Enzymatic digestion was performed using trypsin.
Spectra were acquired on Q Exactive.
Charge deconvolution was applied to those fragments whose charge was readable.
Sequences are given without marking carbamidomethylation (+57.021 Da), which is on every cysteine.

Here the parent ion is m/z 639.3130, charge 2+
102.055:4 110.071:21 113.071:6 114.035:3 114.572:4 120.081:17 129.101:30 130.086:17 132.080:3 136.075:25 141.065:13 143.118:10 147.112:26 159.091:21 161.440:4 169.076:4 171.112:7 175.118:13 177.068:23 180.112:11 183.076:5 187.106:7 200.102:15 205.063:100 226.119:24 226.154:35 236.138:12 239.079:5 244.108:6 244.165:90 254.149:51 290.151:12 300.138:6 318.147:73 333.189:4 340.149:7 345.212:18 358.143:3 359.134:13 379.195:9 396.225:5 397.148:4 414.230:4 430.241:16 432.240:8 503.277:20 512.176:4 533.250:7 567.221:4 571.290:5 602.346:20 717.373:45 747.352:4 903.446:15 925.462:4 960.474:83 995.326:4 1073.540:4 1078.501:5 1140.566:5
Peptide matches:
* M[Oxidation]GLGWDVASTPK (confidence 0.99)
Mods: oxidation on M1; Molecular formula: C56H88N14O18S; Precursor error: -0.6 ppm
Annotation:
102.055 4 ?
110.071 21 ?
113.071 6 ?
114.035 3 ?
114.572 4 ?
120.081 17 ?
129.101 30 y1-H2O
130.086 17 y1-NH3
132.080 3 ?
136.075 25 ?
141.065 13 b2-CH4SO
143.118 10 int GL-CO
147.112 26 y1
159.091 21 imm(W)
161.440 4 ?
169.076 4 ?
171.112 7 int GL
175.118 13 ?
177.068 23 a2
180.112 11 ?
183.076 5 ?
187.106 7 ?
200.102 15 ?
205.063 100 b2
226.119 24 ?
226.154 35 y2-H2O
236.138 12 ?
239.079 5 ?
244.108 6 int GW
244.165 90 y2
254.149 51 b3-CH4SO
290.151 12 a3
300.138 6 b3-H2O
318.147 73 b3
333.189 4 ?
340.149 7 ?
345.212 18 y3
358.143 3 ?
359.134 13 int GWD
379.195 9 ?
396.225 5 ?
397.148 4 ?
414.230 4 y4-H2O
430.241 16 ?
432.240 8 y4
503.277 20 y5
512.176 4 ?
533.250 7 ?
567.221 4 ?
571.290 5 ?
602.346 20 y6
717.373 45 y7
747.352 4 ?
903.446 15 y8
925.462 4 ?
960.474 83 y9
995.326 4 ?
1073.540 4 ?
1078.501 5 ?
1140.566 5 ?